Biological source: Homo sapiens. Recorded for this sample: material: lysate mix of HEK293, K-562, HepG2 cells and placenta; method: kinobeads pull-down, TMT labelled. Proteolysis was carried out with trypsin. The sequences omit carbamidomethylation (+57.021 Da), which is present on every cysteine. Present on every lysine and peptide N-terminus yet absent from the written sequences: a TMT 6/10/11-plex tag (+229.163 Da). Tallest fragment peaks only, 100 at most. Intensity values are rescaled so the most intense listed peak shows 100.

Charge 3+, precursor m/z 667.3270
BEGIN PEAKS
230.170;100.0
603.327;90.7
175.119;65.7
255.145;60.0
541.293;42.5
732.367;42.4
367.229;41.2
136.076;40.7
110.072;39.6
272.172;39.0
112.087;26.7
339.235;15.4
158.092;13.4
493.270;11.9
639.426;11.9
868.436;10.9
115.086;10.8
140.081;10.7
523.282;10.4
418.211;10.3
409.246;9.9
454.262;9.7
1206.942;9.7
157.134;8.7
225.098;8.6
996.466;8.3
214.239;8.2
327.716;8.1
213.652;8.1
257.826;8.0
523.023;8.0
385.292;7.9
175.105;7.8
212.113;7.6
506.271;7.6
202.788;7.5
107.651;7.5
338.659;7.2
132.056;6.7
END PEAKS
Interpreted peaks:
110.072	imm. H
112.087	imm. R-NH3
136.076	imm. Y
158.092	y1-NH3
175.119	y1
230.170	cleaved tag
255.145	y2-NH3
272.172	y2
339.235	a1
367.229	b1
418.211	y3-NH3
454.262	b2
506.271	y4
523.282	b3-H2O
541.293	b3
603.327	y5
732.367	y6
868.436	b6
Leading candidate: HSSPTEERDEPAYPR
Match probability: 99%
Modified residues: only the fixed ones; Monoisotopic mass: 1998.9598 Da; Precursor error: -0.3 ppm; Cleavages seen: 9 of 14; Source protein: Mitogen-activated protein kinase kinase kinase 4 (MAP3K4, Q9Y6R4); Protein's organism: Homo sapiens; Residues whose order the peaks leave open: P4-E6, E7-D9, A12-Y13